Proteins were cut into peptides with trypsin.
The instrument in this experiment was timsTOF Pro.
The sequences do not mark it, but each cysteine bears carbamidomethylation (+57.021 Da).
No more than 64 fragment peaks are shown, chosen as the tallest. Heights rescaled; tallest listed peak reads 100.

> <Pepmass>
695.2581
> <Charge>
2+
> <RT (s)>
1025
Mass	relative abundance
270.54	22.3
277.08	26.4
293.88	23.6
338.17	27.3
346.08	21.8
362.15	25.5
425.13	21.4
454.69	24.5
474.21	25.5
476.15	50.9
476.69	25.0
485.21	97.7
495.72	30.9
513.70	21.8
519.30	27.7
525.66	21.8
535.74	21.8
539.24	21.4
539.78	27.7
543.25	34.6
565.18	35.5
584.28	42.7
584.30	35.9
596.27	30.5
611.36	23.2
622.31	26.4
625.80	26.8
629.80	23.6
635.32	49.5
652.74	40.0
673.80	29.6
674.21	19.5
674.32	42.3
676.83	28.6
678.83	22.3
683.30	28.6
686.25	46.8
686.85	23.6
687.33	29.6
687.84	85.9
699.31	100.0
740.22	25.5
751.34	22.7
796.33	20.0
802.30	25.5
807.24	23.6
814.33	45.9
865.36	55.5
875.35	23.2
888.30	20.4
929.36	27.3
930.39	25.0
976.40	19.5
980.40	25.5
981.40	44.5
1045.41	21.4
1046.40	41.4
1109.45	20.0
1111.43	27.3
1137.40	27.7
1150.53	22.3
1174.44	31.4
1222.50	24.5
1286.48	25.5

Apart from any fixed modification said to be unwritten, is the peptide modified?
Yes. Modification list: oxidation on M10.

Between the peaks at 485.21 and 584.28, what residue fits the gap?
gap=99.07; residue=valine (V); residue mass=99.07

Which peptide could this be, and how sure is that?
SEEDDDDVYM(ox)R 99%

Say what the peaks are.
ion	m/z
y3	485.21
y4	584.28
parent-H2O++	686.25
y5	699.31
y6-H2O	796.33
y6	814.33
y7-CH4SO	865.36
y7	929.36

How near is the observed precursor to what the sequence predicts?
The computed m/z is 695.2592; the error is therefore -1.6 ppm.

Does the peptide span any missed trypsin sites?
No, none.

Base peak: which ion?
Peak at m/z 699.31, assigned y5: the last 5 residues (DVYMR), charge 1+.

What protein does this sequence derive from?
Complement C3 (LOC106605128, A0ABM3ETF7, Salmo salar), residues 748 to 758.